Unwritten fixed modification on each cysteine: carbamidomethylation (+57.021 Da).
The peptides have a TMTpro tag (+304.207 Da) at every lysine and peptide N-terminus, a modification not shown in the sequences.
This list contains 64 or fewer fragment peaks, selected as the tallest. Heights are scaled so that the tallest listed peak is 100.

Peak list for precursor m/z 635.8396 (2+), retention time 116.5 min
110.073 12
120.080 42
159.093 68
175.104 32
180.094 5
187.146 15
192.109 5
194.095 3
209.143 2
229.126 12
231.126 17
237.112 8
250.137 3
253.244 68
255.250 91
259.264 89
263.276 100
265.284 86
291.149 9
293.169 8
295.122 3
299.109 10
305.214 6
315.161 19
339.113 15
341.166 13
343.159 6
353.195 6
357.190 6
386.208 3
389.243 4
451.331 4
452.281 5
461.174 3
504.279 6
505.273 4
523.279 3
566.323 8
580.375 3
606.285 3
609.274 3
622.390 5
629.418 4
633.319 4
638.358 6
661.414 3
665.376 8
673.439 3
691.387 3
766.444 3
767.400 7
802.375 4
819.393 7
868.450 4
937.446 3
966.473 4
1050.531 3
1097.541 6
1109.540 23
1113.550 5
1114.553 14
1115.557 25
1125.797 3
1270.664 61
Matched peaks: 504.279 (y4), 633.319 (y5 +E), 819.393 (y6 +W), 452.281 (b1 +F), 638.358 (b2 +W), 767.400 (b3 +E), 868.450 (b4 +T), 386.208 (y3-NH3), 802.375 (y6-NH3), 1270.664 (precursor), 120.080 (immonium F), 159.093 (immonium W), 305.214 (cleaved tag)
Assignment: FWETLDR (95%)
Modifications: only the fixed ones
Formula: C53[13C]7H88N12[15N]2O16
Monoisotopic mass: 1269.6678 Da
Share of listed intensity explained: 22%
Bond coverage: 4 of 6
Measured neutral mass: 1269.665 Da
Order not shown by the fragments: L5-R7

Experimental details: The biological source of the sample is Cricetulus griseus. Sample details: run type: fraction series; strain: CHO-K1 GS; material: cells; extract: tryptic peptides, high pH reversed-phase fraction; fraction: fraction 3. The proteins were cleaved with trypsin. Acquisition instrument: timsTOF Pro.